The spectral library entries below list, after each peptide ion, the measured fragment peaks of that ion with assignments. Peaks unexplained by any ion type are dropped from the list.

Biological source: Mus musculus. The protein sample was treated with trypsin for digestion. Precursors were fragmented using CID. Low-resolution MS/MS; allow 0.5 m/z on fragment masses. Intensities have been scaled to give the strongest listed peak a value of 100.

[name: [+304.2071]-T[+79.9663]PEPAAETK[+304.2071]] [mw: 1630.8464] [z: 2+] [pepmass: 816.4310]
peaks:
* 451.30		6 = y1
* 486.21		7 = b1
* 552.40		8 = y2
* 614.30		7 = b3-H3PO4
* 681.29		5 = y3
* 684.29		6 = a3
* 712.23		13 = b3
* 791.47		13 = b4-H2O
* 792.39		8 = b4-H2O 13C
* 807.50		21 = precursor-H2O++
* 880.51		3 = b5
* 920.56		27 = y6
* 1128.59		4 = y8-H2O
* 1146.78		100 = y8
Posterior probability: 0.99